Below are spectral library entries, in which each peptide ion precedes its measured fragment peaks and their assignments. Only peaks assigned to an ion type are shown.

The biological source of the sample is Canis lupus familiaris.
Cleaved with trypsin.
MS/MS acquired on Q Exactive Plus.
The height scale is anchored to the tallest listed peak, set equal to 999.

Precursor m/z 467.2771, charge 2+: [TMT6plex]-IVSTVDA
(187.071 : 247) = y(2)-H2O / (201.123 : 75) = int(TV)
(205.082 : 679) = y(2) / (215.101 : 110) = int(VD)
(230.170 : 999) = tag ion / (315.259 : 270) = a(1)
(343.254 : 685) = b(1) / (442.323 : 374) = b(2)
(511.343 : 299) = b(3)-H2O / (529.355 : 542) = b(3)
(602.407 : 198) = a(4) / (612.391 : 697) = b(4)-H2O
(630.401 : 660) = b(4) / (729.465 : 77) = b(5)
Est. probability: 95%

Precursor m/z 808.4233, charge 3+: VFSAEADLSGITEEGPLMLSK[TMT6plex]
(102.055 : 109) = imm(E) / (104.053 : 55) = imm(M)
(120.081 : 373) = imm(F) / (155.082 : 175) = int(GP)
(159.076 : 78) = int(SA) / (183.149 : 290) = int(PL-CO)
(201.087 : 63) = int(AE) / (203.103 : 62) = int(TE-CO)
(211.144 : 191) = int(PL) / (213.087 : 48) = int(TE-H2O)
(219.149 : 249) = a(2) / (230.170 : 244) = tag ion
(231.097 : 114) = int(TE) / (247.144 : 149) = b(2)
(268.165 : 90) = int(GPL) / (288.120 : 56) = int(SAE)
(298.104 : 56) = int(EAD-H2O) / (316.114 : 67) = int(EAD)
(316.165 : 61) = b(3)-H2O / (334.176 : 57) = b(3)
(342.185 : 57) = int(PLM) / (376.276 : 506) = y(1)
(459.289 : 49) = y(6)++ / (463.308 : 999) = y(2)
(576.392 : 796) = y(3) / (707.432 : 445) = y(4)
(720.320 : 67) = b(7) / (820.517 : 83) = y(5)
(917.569 : 165) = y(6) / (974.593 : 143) = y(7)
Est. probability: 99%

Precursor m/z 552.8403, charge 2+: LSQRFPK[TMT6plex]
(101.072 : 180) = imm(Q) / (112.087 : 93) = imm(R-NH3)
(120.081 : 122) = imm(F) / (173.128 : 56) = a(2)
(230.170 : 999) = tag ion / (376.276 : 400) = y(1)
(473.329 : 595) = y(2) / (485.280 : 152) = b(4)
(543.837 : 109) = precursor-H2O++ / (544.332 : 87) = precursor-NH3++
(620.401 : 151) = y(3)
Est. probability: 90%

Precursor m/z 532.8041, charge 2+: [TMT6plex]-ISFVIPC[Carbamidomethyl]
(120.081 : 420) = imm(F) / (133.043 : 62) = imm(C(cam))
(179.048 : 568) = y(1) / (230.170 : 284) = tag ion
(276.101 : 999) = y(2) / (315.259 : 67) = a(1)
(343.254 : 113) = b(1) / (430.286 : 200) = b(2)
(549.359 : 152) = a(3) / (559.343 : 52) = b(3)-H2O
(577.355 : 442) = b(3) / (648.428 : 114) = a(4)
(676.423 : 366) = b(4) / (761.516 : 24) = a(5)
(789.509 : 84) = b(5)
Est. probability: 99%

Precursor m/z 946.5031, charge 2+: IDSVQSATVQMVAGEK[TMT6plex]
(101.071 : 201) = imm(Q) / (159.113 : 258) = int(SV-CO)
(187.107 : 160) = int(SV) / (228.134 : 245) = int(VQ)
(229.118 : 454) = b(2) / (230.170 : 774) = tag ion
(298.139 : 594) = b(3)-H2O / (316.149 : 371) = b(3)
(376.275 : 681) = y(1) / (397.209 : 161) = b(4)-H2O
(505.320 : 174) = y(2) / (562.339 : 884) = y(3)
(633.376 : 999) = y(4) / (732.445 : 519) = y(5)
(863.483 : 554) = y(6) / (974.525 : 201) = y(7)-NH3
(991.542 : 663) = y(7) / (1090.607 : 335) = y(8)
(1191.662 : 391) = y(9) / (1349.734 : 289) = y(11)
Est. probability: 99%

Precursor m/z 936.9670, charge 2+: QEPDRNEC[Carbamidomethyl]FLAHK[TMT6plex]
(110.072 : 229) = imm(H) / (213.087 : 72) = int(PD)
(230.114 : 100) = a(2) / (230.170 : 773) = tag ion
(376.275 : 680) = y(1) / (513.334 : 386) = y(2)
(584.371 : 221) = y(3) / (697.452 : 75) = y(4)
(702.376 : 321) = y(9)++ / (799.905 : 97) = y(11)-NH3++
(808.411 : 333) = y(11)++ / (844.523 : 57) = y(5)
(869.368 : 82) = b(7) / (927.959 : 445) = precursor-H2O++
(928.455 : 999) = precursor-NH3++ / (1004.545 : 82) = y(6)
(1360.594 : 60) = b(11) / (1497.669 : 84) = b(12)
Est. probability: 99%